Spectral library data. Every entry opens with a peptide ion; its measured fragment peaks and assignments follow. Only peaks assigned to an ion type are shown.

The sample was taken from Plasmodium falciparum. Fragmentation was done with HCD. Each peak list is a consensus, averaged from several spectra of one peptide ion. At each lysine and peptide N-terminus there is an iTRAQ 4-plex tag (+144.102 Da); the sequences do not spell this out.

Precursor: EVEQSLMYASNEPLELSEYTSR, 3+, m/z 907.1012
136.0757 100.0 "immonium Y"
145.1092 33.8 "whole tag"
175.1186 12.4 "y1"
245.1280 12.1 "y2-NH3"
502.2630 18.1 "b3"
526.2593 14.2 "y4"
597.7992 8.4 "y10^2"
630.3229 17.8 "b4"
655.3050 10.1 "y5"
662.3241 9.9 "y11^2"
699.3418 19.5 "b5-H2O"
717.3536 21.6 "b5"
742.3355 23.9 "y6"
812.4262 27.7 "b6-H2O"
830.4360 26.5 "b6"
855.4264 20.6 "y7"
961.4731 23.9 "b7"
984.4597 10.3 "y8"
1045.4788 9.0 "y18^2"
1194.6042 9.4 "y10"
Confidence: 99%